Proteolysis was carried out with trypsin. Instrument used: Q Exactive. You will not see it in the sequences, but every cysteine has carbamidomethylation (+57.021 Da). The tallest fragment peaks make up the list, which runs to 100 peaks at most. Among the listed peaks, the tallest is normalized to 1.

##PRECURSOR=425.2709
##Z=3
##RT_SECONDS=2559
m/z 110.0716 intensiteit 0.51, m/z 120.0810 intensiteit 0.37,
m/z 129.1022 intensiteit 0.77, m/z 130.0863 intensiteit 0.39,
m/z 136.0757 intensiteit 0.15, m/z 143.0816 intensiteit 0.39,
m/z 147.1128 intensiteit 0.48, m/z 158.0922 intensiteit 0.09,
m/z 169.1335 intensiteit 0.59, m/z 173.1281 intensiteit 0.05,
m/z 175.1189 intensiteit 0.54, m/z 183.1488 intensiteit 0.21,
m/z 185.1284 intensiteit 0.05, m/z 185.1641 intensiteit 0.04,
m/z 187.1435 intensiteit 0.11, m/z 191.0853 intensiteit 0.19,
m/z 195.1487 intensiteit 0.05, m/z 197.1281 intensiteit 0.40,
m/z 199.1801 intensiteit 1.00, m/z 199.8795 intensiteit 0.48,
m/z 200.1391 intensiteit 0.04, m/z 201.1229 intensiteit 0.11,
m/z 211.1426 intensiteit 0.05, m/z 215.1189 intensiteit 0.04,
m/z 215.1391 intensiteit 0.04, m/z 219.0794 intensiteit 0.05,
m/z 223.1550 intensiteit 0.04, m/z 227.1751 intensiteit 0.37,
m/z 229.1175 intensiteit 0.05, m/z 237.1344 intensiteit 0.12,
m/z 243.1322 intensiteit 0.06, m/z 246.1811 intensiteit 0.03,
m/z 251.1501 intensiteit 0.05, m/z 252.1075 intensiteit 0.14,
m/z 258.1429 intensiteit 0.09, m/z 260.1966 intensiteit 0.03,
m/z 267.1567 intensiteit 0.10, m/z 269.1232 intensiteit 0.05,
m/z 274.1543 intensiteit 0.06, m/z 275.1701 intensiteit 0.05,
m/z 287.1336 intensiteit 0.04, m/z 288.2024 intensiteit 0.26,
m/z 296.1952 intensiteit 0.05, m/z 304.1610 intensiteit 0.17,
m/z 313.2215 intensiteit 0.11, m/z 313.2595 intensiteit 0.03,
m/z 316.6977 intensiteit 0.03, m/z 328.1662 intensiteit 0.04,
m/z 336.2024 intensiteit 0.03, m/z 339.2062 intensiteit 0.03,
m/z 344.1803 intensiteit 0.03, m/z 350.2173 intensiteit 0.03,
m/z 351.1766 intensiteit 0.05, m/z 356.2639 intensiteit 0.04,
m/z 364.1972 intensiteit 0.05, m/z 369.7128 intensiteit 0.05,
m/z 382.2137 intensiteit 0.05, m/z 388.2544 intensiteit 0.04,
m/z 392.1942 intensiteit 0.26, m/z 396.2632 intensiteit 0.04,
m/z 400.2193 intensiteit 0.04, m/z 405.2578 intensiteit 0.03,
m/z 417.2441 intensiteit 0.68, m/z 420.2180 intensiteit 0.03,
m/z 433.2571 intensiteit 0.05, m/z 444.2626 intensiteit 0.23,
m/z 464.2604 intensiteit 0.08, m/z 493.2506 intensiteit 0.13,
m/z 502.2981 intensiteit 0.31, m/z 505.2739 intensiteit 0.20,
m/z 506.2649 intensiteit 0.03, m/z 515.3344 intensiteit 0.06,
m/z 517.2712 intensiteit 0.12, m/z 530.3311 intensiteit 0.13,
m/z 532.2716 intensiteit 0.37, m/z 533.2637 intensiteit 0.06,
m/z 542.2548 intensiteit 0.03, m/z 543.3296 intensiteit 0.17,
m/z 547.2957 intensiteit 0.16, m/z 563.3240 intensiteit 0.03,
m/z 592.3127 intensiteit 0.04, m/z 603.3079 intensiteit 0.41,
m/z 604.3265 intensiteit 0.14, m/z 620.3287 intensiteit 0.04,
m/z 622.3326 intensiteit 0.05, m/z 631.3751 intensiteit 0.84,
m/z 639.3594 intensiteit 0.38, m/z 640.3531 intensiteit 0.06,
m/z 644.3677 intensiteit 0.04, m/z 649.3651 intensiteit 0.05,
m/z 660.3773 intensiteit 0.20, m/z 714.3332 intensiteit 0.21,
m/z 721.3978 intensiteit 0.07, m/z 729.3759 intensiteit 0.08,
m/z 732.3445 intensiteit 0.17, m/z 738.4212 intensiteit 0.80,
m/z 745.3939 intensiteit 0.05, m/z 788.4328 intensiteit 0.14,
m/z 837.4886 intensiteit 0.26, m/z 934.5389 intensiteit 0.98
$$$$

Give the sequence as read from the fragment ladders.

The precursor appears at m/z 425.2709 with charge 3+; its neutral mass is 1272.791 Da.

The y-ion series, read from the C-terminus, with a start of 19.018 (water plus a proton):
y1 147.1128: +128.0950 = K
y2 275.1701: +128.0573 = Q
y3 388.2544: +113.0843 = L/I
y4 502.2981: +114.0437 = N
y5 639.3594: +137.0613 = H
y6 738.4212: +99.0618 = V
y7 837.4886: +99.0674 = V
y8 934.5389: +97.0503 = P
The gap from the last y ion to the whole peptide (MH+) is 339.26, which corresponds to a gap, left open

That gives <gap 339.26>PVVHNLQK; these steps do not settle the rest. L is written for L/I.

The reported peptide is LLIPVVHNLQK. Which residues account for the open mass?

- LLI: calculated 339.252, observed 339.26
Whole peptide: calculated 1272.792 Da, measured 1272.791.

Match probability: 99%
Peak identities:
199.18: a2
934.54: y8
738.42: y6
129.10: y1-18
110.07: imm(H)
147.11: y1
130.09: y1-17
639.36: y5
227.18: b2
502.30: y4
837.49: y7
660.38: int PVVHNL
547.30: int PVVHN
493.25: int HNLQ
258.14: y2-17
464.26: int VHNL
721.40: y6-17
622.33: y5-17
296.20: int PVV
275.17: y2
351.18: int VHN
433.26: int PVVH
369.71: y6^2+
388.25: y3
336.20: int VVH
Apparently also in the isolation window: KLAMVEADLER, 3+, precursor 425.56. Ions: y1 175.12, y2 304.16, b3 313.22, y3 417.24, b4 444.26, y4 532.27, b5 543.33, y5 603.31, y6 732.34